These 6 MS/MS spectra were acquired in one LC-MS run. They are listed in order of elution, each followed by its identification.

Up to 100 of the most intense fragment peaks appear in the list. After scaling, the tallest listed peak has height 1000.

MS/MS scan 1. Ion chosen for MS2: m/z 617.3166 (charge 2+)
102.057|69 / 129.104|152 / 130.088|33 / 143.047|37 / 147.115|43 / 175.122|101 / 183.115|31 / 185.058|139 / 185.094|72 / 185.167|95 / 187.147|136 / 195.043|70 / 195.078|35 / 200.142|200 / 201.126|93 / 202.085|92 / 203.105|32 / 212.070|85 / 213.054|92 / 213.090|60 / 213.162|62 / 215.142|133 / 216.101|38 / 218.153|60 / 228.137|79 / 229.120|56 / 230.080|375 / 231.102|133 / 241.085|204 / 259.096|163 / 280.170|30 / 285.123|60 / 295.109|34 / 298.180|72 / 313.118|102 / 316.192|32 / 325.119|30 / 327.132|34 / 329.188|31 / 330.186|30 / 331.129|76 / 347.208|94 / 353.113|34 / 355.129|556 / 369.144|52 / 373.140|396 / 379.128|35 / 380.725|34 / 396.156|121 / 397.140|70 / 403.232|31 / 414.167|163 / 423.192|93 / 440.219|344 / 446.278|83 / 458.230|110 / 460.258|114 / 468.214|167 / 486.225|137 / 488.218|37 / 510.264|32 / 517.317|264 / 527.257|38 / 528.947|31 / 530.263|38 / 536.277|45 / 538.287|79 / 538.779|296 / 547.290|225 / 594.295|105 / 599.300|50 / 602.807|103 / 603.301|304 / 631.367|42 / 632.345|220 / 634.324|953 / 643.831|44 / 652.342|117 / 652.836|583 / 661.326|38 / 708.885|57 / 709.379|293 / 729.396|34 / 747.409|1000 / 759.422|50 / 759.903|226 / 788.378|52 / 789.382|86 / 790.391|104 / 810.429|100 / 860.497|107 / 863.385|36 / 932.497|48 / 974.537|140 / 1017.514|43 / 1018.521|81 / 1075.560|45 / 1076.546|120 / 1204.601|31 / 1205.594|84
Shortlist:
* EENIISSGGQAK isolated at M+1, 0.99
Calculated monoisotopic mass: 1231.6044 Da
Cleavages seen: 9 of 11
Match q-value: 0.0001
Fragment matches: 747.409 (y8); 634.324 (y7); 355.129 (b3-H2O); 373.140 (b3); 547.290 (y6); 241.085 (b2-H2O); 200.142 (y2-H2O); 468.214 (b4-H2O); 259.096 (b2); 129.104 (y1-H2O); 974.537 (y10); 486.225 (b4); 231.102 (a2); 460.258 (y5); 458.230 (a4); 860.497 (y9); 201.126 (y2-NH3); 202.085 (int SGG); 102.057 (a1); 218.153 (y2); 147.115 (y1); 530.263 (y6-NH3); 729.396 (y8-H2O); 130.088 (y1-NH3); 329.188 (y3-NH3); 403.232 (y4)

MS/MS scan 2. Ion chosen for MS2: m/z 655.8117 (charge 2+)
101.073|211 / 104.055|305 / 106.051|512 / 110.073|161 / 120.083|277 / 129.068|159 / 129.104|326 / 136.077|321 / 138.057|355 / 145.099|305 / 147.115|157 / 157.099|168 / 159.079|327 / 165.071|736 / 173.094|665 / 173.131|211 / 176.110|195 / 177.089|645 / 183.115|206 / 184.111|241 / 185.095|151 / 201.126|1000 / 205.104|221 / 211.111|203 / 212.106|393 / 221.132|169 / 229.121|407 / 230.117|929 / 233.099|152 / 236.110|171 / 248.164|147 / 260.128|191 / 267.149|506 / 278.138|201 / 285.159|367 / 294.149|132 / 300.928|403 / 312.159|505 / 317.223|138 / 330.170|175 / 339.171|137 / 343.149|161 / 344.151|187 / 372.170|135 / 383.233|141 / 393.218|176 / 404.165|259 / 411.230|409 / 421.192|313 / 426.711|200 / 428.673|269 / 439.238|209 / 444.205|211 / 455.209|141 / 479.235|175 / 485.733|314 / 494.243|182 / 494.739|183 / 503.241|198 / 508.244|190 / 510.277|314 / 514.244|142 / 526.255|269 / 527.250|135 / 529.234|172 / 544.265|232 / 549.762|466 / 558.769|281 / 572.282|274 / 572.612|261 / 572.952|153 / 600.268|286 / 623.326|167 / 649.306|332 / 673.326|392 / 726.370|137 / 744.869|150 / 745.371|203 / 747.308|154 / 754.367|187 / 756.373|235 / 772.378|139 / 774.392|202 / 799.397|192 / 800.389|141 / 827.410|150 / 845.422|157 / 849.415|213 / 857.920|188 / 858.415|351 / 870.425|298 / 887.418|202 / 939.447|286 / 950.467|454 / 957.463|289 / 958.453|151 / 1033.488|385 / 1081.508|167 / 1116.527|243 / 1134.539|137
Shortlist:
* AGTMTTVHAYTAS, 0.99
Calculated monoisotopic mass: 1309.5973 Da
Cleavages seen: 10 of 12
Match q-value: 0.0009
Fragment matches: 230.117 (b3); 177.089 (y2); 106.051 (y1); 950.467 (y9); 212.106 (b3-H2O); 1033.488 (b10); 649.306 (y6); 159.079 (y2-H2O); 136.077 (imm. Y); 104.055 (imm. M); 870.425 (b9); 558.769 (b11-H2O++); 1116.527 (b11-H2O); 849.415 (y8); 101.073 (a2); 439.238 (int TTVH); 278.138 (y3); 426.711 (b9-H2O++); 799.397 (b8); 260.128 (y3-H2O); 508.244 (b10-H2O++); 1081.508 (y10); 110.073 (imm. H); 343.149 (b4-H2O); 129.068 (b2); 1134.539 (b11); 372.170 (int HAY)

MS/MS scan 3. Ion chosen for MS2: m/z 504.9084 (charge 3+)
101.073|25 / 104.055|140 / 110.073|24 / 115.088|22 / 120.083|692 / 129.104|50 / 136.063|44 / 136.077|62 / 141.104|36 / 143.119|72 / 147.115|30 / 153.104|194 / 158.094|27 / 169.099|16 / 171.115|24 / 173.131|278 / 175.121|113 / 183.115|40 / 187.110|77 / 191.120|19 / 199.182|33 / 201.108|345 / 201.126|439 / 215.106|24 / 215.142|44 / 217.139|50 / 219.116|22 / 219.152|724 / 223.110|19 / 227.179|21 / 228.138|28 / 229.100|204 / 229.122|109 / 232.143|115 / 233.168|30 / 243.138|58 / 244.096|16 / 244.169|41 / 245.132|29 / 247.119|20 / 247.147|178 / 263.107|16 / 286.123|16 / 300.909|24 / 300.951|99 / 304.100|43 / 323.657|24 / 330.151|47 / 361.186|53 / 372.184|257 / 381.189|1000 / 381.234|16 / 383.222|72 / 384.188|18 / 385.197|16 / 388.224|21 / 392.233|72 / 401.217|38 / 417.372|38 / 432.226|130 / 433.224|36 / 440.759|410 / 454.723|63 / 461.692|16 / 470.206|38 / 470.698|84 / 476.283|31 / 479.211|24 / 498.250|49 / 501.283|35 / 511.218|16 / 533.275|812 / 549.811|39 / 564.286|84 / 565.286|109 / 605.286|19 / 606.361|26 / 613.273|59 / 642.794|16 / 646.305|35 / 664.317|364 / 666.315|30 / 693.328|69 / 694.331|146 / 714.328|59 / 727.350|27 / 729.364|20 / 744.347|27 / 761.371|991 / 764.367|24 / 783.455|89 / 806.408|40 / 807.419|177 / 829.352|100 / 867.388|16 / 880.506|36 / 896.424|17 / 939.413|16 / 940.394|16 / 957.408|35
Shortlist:
* DLLDVQDTN(deam)DHAR, 0.85
Calculated monoisotopic mass: 1511.6852 Da
Cleavages seen: 8 of 12
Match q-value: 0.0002
Fragment matches: 201.126 (a2); 175.121 (y1); 229.122 (b2); 829.352 (y7); 470.698 (y8-NH3++); 383.222 (y3); 613.273 (y5); 714.328 (y6); 498.250 (y4); 470.206 (y8-H2O++); 957.408 (y8); 158.094 (y1-NH3); 101.073 (imm. Q); 479.211 (y8++); 110.073 (imm. H); 940.394 (y8-NH3); 642.794 (y11++); 939.413 (y8-H2O)

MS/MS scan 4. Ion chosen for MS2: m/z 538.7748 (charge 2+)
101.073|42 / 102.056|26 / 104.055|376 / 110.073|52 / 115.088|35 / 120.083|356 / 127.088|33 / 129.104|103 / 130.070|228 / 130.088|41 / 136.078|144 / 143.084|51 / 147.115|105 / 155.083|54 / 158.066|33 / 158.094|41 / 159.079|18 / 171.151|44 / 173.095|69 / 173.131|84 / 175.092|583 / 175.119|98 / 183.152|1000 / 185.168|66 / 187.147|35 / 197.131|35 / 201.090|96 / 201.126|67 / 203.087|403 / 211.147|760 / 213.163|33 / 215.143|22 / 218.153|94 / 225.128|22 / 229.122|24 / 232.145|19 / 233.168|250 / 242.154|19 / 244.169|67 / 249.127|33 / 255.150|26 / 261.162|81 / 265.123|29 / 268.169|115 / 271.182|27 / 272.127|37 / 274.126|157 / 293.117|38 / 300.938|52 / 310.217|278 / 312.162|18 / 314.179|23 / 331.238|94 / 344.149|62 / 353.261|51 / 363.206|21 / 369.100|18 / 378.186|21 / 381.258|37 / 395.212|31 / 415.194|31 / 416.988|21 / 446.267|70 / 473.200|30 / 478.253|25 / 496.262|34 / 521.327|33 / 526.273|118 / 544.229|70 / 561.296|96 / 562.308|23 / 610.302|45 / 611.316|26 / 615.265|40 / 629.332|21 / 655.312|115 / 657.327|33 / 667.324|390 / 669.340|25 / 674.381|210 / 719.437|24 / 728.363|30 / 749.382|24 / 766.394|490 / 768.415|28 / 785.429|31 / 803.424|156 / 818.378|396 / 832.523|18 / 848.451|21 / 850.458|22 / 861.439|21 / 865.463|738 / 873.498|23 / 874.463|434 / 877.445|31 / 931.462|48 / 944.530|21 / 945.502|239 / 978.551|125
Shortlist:
* MAAELN(deam)DIAK, 0.99
Calculated monoisotopic mass: 1075.5220 Da
Cleavages seen: 9 of 9
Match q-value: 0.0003
Fragment matches: 175.092 (a2); 874.463 (y8); 203.087 (b2); 104.055 (imm. M); 945.502 (y9); 674.381 (y6); 274.126 (b3); 803.424 (y7); 147.115 (y1); 129.104 (y1-H2O); 561.296 (y5); 218.153 (y2); 331.238 (y3); 446.267 (y4); 201.126 (y2-NH3); 344.149 (int LN(deam)D); 130.088 (y1-NH3); 272.127 (int AAE); 102.056 (imm. E)

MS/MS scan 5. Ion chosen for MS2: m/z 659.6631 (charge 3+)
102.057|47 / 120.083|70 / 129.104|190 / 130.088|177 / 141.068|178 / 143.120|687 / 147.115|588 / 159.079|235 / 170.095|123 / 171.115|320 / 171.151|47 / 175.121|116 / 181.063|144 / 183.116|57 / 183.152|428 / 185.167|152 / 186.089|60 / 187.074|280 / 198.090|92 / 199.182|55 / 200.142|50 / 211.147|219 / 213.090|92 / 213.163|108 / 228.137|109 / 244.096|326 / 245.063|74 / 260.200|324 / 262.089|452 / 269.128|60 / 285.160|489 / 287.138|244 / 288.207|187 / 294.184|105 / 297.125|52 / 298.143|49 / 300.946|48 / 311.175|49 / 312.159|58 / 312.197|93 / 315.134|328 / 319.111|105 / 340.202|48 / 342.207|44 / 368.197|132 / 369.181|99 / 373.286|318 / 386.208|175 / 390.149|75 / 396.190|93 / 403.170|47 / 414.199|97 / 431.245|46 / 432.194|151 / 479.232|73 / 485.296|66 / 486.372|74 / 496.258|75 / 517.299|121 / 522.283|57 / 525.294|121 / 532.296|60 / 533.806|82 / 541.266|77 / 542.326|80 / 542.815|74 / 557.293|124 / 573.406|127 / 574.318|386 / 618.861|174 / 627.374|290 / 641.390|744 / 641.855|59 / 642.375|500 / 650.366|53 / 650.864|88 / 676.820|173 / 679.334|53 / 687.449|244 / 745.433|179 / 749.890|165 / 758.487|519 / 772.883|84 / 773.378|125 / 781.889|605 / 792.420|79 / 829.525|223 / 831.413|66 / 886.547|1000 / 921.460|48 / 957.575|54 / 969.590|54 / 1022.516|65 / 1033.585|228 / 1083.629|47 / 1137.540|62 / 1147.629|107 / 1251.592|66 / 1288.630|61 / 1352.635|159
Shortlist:
* GEGAVPITNDTELM(ox)THFK isolated at M+1, 0.99
Calculated monoisotopic mass: 1974.9357 Da
Cleavages seen: 15 of 17
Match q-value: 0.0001
Fragment matches: 781.889 (y13++); 147.115 (y1); 315.134 (b4); 244.096 (b3); 187.074 (b2); 287.138 (a4); 159.079 (a2); 129.104 (y1-H2O); 130.088 (y1-NH3); 386.208 (a5); 676.820 (y11++); 749.890 (y13-CH4SO++); 1352.635 (y11); 773.378 (y13-NH3++); 228.137 (int GAV); 294.184 (y2); 414.199 (b5); 396.190 (b5-H2O); 312.197 (int PIT); 772.883 (y13-H2O++); 792.420 (y6); 541.266 (int PITND); 120.083 (imm. F); 1251.592 (y10); 1022.516 (y8); 1137.540 (y9); 1288.630 (y11-CH4SO); 532.296 (y4); 679.334 (y5); 297.125 (b4-H2O); 921.460 (y7); 102.057 (imm. E); 431.245 (y3)

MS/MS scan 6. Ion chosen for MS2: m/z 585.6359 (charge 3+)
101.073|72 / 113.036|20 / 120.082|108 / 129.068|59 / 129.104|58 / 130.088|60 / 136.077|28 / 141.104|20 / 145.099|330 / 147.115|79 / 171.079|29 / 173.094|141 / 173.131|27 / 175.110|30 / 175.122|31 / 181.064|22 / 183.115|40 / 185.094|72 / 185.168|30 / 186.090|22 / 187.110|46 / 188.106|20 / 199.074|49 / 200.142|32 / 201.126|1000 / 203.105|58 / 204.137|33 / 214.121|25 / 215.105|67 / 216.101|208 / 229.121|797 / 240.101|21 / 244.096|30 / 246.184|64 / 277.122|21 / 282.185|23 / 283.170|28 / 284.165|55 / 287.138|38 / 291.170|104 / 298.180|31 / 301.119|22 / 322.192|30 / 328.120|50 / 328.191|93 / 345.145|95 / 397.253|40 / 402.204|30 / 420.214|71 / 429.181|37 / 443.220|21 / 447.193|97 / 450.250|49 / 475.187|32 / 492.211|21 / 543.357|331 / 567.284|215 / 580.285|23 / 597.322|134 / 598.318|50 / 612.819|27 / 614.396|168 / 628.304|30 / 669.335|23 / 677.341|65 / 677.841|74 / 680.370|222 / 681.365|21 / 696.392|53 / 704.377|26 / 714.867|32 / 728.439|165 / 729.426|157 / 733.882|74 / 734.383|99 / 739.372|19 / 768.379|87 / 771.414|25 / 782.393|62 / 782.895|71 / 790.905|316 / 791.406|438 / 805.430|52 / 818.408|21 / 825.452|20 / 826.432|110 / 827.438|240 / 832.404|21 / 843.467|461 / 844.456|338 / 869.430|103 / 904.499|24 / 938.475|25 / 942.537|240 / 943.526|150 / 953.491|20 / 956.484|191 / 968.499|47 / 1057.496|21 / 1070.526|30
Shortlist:
* TANLERDEQVFQFR isolated at M+2, 0.99
Calculated monoisotopic mass: 1751.8591 Da
Cleavages seen: 10 of 13
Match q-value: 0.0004
Source protein: Uncharacterized protein (C122C_1007, A0A9Q3SZ30)
Residues: 88-101
Fragment matches: 791.406 (y12++ 13C); 145.099 (a2); 790.905 (y12++); 173.094 (b2); 597.322 (y4); 120.082 (imm. F); 734.383 (y11++ 13C); 733.882 (y11++); 677.841 (y10++ 13C); 101.073 (imm. Q); 677.341 (y10++); 782.393 (b7-H2O); 696.392 (y5); 450.250 (y3); 287.138 (b3); 175.122 (y1); 322.192 (y2); 612.819 (y9++); 1057.496 (b9); 953.491 (y7)

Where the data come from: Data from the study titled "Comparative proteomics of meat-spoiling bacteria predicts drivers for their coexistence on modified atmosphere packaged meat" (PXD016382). Experimental condition: material: bacterial cells; medium: meat simulation medium; time: exponential growth phase. The proteins were cleaved with trypsin. The peptide ions were fragmented by HCD; the mass spectrometer was Q Exactive HF-X.